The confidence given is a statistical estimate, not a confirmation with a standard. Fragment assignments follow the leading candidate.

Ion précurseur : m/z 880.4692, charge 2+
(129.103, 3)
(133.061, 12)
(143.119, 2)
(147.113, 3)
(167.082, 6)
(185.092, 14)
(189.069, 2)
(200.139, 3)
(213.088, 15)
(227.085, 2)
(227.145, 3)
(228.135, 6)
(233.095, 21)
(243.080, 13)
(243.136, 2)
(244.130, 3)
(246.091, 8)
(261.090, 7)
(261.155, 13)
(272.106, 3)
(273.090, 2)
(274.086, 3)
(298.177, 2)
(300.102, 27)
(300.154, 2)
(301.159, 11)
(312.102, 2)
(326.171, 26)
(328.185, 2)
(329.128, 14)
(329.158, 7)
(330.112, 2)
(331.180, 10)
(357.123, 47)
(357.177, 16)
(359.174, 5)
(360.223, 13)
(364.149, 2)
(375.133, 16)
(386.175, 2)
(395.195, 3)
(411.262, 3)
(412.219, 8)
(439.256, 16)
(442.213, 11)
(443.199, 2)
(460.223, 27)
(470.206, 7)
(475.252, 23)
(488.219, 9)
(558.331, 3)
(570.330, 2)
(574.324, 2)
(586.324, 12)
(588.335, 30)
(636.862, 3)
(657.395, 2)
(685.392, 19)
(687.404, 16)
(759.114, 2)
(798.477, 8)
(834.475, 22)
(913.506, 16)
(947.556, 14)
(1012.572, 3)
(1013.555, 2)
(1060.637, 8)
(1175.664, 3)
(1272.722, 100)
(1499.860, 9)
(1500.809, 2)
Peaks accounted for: y1-H2O at 129.103 | y1 at 147.113 | int. PD-CO at 185.092 | int. MG at 189.069 | int. PD at 213.088 | int. GGL at 228.135 | a2 at 233.095 | b2-H2O at 243.080 | y2-NH3 at 244.130 | int. MGG at 246.091 | b2 at 261.090 | y2 at 261.155 | b3-H2O at 300.102 | int. LPD at 326.171 | int. VID at 328.185 | b4-H2O at 357.123 | int. MGGL at 359.174 | y3 at 360.223 | b4 at 375.133 | int. LPDL at 439.256 | a5 at 460.223 | b5-H2O at 470.206 | y4 at 475.252 | b5 at 488.219 | y5-H2O at 570.330 | int. PDLLF at 586.324 | y5 at 588.335 | y11++ at 636.862 | int. PDLLFV at 685.392 | y6 at 687.404 | y7 at 834.475 | y8 at 947.556 | y9 at 1060.637 | y10 at 1175.664 | y11 at 1272.722 | y14 at 1499.860
Rank 1: EMGGLPDLLFVIDVNK
Estimated confidence: favoured, 65%
Close rivals: EMGGLPDLIFVIDVNK (outside chance, 35%)
Mass alone cannot separate the I and L versions.

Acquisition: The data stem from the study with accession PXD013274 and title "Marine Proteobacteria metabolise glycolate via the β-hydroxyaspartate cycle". Sample species: Paracoccus denitrificans PD1222. Sample details: strain: PD1222; material: cells; time: mid-exponential phase; extract: SDS lysate, tryptic peptides (SP3). The peptides result from digestion with trypsin. Source instrument: Q Exactive.